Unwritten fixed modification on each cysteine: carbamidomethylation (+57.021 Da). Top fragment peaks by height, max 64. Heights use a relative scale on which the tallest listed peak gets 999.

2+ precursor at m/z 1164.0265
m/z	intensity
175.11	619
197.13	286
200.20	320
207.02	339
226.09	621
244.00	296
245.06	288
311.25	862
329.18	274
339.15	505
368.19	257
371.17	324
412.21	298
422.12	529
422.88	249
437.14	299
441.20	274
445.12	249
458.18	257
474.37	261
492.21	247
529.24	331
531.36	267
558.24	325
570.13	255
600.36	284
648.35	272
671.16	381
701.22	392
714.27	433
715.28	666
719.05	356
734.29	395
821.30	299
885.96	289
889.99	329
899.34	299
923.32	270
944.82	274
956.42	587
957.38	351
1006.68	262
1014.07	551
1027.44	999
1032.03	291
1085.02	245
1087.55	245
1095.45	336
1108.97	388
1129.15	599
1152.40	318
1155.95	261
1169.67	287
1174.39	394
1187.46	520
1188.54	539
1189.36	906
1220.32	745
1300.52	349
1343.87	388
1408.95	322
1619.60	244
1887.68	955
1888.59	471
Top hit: PAGITPGDCSALCAEIGGYFDR (prob. 99%)
Modifications: only the fixed ones | Monoisotopic mass: 2326.0358 Da | Error: +1.1 ppm | Explained intensity: 32% | Measured neutral mass: 2326.038 Da
Interpreted peaks:
175.11	619	y(1)
197.13	286	unknown
200.20	320	unknown
207.02	339	unknown
226.09	621	b(3)
244.00	296	unknown
245.06	288	unknown
311.25	862	unknown
329.18	274	unknown
339.15	505	b(4)
368.19	257	unknown
371.17	324	unknown
412.21	298	a(5)
422.12	529	b(5)-H2O
422.88	249	unknown
437.14	299	y(3)
441.20	274	unknown
445.12	249	unknown
458.18	257	unknown
474.37	261	unknown
492.21	247	unknown
529.24	331	unknown
531.36	267	unknown
558.24	325	unknown
570.13	255	unknown
600.36	284	y(4)
648.35	272	unknown
671.16	381	unknown
701.22	392	unknown
714.27	433	y(6)
715.28	666	unknown
719.05	356	unknown
734.29	395	unknown
821.30	299	unknown
885.96	289	unknown
889.99	329	unknown
899.34	299	unknown
923.32	270	unknown
944.82	274	y(17)++
956.42	587	y(8) or b(10)
957.38	351	unknown
1006.68	262	unknown
1014.07	551	unknown
1027.44	999	y(9) or b(11)
1032.03	291	unknown
1085.02	245	unknown
1087.55	245	unknown
1095.45	336	unknown
1108.97	388	unknown
1129.15	599	unknown
1152.40	318	unknown
1155.95	261	precursor-NH3++
1169.67	287	unknown
1174.39	394	unknown
1187.46	520	y(10)
1188.54	539	unknown
1189.36	906	unknown
1220.32	745	unknown
1300.52	349	y(11)
1343.87	388	unknown
1408.95	322	unknown
1619.60	244	unknown
1887.68	955	y(17)
1888.59	471	y(17) isotope

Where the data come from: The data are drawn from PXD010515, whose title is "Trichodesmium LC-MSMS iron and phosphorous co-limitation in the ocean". The sample originates from Trichodesmium erythraeum IMS101. Experimental condition: strain: IMS101. Digestion: trypsin. Source instrument: Orbitrap Fusion. Expect fragment mass errors of up to 0.5 m/z.